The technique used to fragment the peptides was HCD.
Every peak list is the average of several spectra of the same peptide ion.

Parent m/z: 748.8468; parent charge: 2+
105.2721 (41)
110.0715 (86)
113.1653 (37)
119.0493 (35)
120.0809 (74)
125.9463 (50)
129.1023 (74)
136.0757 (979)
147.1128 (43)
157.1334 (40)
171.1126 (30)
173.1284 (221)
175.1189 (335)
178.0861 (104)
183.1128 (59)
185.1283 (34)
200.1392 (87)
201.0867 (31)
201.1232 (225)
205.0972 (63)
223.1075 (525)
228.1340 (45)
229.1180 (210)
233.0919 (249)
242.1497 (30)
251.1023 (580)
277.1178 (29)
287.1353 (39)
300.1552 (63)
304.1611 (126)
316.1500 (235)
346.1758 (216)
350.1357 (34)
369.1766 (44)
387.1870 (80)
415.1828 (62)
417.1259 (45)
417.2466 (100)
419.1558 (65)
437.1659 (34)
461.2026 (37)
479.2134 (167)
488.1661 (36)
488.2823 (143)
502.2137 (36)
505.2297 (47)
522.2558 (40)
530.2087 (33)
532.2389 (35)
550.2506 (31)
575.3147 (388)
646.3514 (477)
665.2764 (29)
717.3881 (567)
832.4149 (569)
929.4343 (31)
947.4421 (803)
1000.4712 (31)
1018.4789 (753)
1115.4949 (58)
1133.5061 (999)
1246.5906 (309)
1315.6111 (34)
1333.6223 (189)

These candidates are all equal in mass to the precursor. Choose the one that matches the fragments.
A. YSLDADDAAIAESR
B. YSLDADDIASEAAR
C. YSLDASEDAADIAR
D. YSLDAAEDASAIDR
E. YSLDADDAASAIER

E = YSLDADDAASAIER.

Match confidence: high
Ions assigned: 136.08 [Y immonium] | 157.13 [int(AI-CO)] | 173.13 [int(SL-CO)] | 175.12 [y1] | 183.11 [int(SL-H2O)] | 185.13 [int(AI)] | 201.12 [int(SL)] | 223.11 [a2] | 229.12 [int(LD)] | 233.09 [b2-H2O] | 251.10 [b2] | 287.14 [y2-NH3] | 300.16 [int(LDA)] | 304.16 [y2] | 316.15 [int(SLD)] | 346.18 [b3-H2O] | 387.19 [int(SLDA)] | 415.18 [int(LDAD)] | 417.13 [int(DADD)] | 417.25 [y3] | 461.20 [b4-H2O] | 479.21 [b4] | 488.28 [y4] | 522.26 [a5] | 532.24 [b5-H2O] | 550.25 [b5] | 575.31 [y5] | 646.35 [y6] | 665.28 [b6] | 717.39 [y7] | 832.41 [y8] | 929.43 [y9-H2O] | 947.44 [y9] | 1000.47 [y10-H2O] | 1018.48 [y10] | 1115.49 [y11-H2O] | 1133.51 [y11] | 1246.59 [y12] | 1315.61 [y13-H2O] | 1333.62 [y13]